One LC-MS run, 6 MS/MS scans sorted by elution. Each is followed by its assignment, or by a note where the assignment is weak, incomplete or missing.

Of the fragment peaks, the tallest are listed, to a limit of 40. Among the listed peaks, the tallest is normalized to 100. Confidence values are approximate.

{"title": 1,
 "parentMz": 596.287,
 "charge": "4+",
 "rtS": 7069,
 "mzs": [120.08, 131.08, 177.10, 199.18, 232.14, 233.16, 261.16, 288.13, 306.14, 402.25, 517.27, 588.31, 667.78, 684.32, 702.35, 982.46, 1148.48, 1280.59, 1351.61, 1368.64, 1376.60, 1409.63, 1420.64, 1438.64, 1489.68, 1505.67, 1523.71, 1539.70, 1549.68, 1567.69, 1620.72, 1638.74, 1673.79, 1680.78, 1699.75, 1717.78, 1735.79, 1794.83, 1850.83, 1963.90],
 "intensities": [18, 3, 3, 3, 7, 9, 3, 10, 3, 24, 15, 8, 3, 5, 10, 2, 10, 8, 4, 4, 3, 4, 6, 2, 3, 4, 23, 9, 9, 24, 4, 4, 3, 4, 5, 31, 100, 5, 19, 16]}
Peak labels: no assignments
Proposed peptides: unidentified
Measured neutral mass: 2381.119 Da

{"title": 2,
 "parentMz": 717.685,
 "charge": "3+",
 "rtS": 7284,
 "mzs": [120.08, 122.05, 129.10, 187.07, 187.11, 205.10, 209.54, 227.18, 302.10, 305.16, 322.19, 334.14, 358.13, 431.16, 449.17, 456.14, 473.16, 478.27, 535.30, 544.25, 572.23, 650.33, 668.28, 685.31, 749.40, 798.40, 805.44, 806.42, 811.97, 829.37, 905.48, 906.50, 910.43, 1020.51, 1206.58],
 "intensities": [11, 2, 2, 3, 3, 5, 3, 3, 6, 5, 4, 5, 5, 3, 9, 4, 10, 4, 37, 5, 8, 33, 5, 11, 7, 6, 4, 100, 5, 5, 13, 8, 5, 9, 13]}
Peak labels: 322.19 (y2 +FR), 478.27 (y4 +GV), 535.30 (y5 +G), 650.33 (y6 +N(+0.98)), 749.40 (y7 +V), 806.42 (y8 +G), 905.48 (y9 +V), 1020.51 (y10 +D), 1206.58 (y12 +GE), 358.13 (b3 +NDQ), 473.16 (b4 +D), 572.23 (b5 +V), 685.31 (b6 +L), 798.40 (b7 +I), 305.16 (y2-NH3), 456.14 (b4-NH3), 668.28 (b6-NH3), 187.07 (internal-GE), 205.10 (internal-FG), 227.18 (internal-LI), 302.10 (internal-GED), 334.14 (internal-FGE), 449.17 (internal-FGED), 120.08 (immonium F)
Proposed peptides:
  NDQDVLIFGEDVGVN(+0.98)GGVFR 99%
Modifications: deamidation on N15 | Theoretical neutral mass: 2150.0280 Da | Measured neutral mass: 2150.033 Da

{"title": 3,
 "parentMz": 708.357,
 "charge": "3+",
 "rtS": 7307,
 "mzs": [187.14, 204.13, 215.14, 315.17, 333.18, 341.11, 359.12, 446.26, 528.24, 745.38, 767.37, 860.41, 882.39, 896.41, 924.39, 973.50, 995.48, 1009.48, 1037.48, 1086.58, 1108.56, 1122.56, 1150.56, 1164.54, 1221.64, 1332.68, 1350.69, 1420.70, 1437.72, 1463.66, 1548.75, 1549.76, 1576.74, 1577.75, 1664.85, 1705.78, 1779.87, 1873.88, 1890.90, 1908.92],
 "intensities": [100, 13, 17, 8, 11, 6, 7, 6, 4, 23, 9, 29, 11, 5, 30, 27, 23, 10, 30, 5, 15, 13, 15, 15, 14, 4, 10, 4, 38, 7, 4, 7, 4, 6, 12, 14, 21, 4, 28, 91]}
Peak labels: 204.13 (y2 +GK), 333.18 (y3 +E), 446.26 (y4 +I), 745.38 (y7 +GNQ), 860.41 (y8 +D), 973.50 (y9 +L), 1086.58 (y10 +I), 1350.69 (y12 +E(+21.98)L), 1437.72 (y13 +S), 1664.85 (y15 +NL), 1779.87 (y16 +D), 1908.92 (y17 +E), 215.14 (b2 +TI), 924.39 (b8), 1037.48 (b9 +L), 1150.56 (b10 +I), 315.17 (y3-H2O), 1332.68 (y12-H2O), 1420.70 (y13-NH3), 1890.90 (y17-H2O), 187.14 (a2), 1009.48 (a9), 1122.56 (a10), 341.11 (internal-EDN-H2O), 359.12 (internal-EDN)
Proposed peptides:
  TIEDNLSELILDGNQIEGK with a sodium ion in place of a proton (+21.982 Da) (unlocalised) 90%
Protein match: ATP-dependent Clp protease ATP-binding subunit ClpC (clpC, Q99W78) | Measured neutral mass: 2122.049 Da

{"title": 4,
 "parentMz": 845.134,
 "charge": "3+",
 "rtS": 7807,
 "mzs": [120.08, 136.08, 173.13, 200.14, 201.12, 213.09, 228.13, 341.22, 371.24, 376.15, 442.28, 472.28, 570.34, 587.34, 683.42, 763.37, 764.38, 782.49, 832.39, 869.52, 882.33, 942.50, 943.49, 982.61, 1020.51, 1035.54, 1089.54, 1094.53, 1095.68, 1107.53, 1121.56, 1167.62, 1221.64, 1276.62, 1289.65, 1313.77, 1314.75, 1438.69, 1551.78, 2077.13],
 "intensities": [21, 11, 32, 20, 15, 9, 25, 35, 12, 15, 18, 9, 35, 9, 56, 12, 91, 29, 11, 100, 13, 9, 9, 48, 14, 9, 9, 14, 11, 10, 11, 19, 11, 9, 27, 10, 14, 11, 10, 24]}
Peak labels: 371.24 (y3 +PVR), 442.28 (y4 +A), 570.34 (y5 +Q), 683.42 (y6 +L), 782.49 (y7 +V), 869.52 (y8 +S), 982.61 (y9 +L), 1095.68 (y10 +L), 1313.77 (y12 +SM), 201.12 (b2 +TV), 1121.56 (b11), 1438.69 (b14 +VSM), 1551.78 (b15 +L), 1289.65 (b13-H2O), 173.13 (a2), 341.22 (internal-VLQ)
Proposed peptides:
  TVGSLPSH(+57.02)DGLVSMLLSVLQAPVR 30%
Measured neutral mass: 2532.380 Da

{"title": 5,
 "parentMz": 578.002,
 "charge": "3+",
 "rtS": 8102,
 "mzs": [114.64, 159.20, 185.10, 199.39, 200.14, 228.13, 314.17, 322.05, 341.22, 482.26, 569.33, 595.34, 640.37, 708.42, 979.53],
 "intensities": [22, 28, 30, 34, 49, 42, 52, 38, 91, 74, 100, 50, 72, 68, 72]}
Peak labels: 482.26 (y4), 595.34 (y5 +I), 708.42 (y6 +L), 228.13 (b2 +(+57.02)-AV), 341.22 (b3 +L), 569.33 (b5 +ID), 640.37 (b6 +A), 200.14 (a2), 314.17 (internal-AIE)
Proposed peptides:
  (+57.02)-AVLIDAIEAALITAYK 75%
Measured neutral mass: 1730.984 Da

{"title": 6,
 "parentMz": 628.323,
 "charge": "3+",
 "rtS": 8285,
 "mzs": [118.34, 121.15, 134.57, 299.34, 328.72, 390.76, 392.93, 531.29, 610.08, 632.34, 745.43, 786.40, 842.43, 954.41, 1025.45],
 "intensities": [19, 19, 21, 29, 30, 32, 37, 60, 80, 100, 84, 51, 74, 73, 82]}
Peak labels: 531.29 (y4), 632.34 (y5 +T), 745.43 (y6 +L), 842.43 (y14^2), 954.41 (b9), 1025.45 (b10 +A)
Proposed peptides:
  GAALDELFDAILTLENR, carrying a sodium ion in place of a proton (+21.982 Da) at an undetermined site 40%
Measured neutral mass: 1881.947 Da

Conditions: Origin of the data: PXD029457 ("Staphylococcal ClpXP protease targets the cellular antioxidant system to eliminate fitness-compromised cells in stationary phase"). Material from Staphylococcus aureus was analysed. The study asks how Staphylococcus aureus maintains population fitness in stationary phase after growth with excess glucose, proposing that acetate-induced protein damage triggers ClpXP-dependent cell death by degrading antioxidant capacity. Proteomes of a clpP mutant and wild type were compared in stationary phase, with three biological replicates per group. 100 µg protein reduced (DTT), alkylated (iodoacetamide), trypsin digested, C18 cleaned; 500 ng on 50 cm PepMap C18 nanoLC, 155 min gradient; Orbitrap Fusion Lumos DDA, HCD, MS1 120k, MS2 30k. Proteins were proteolysed with trypsin. Recorded on Orbitrap Fusion Lumos.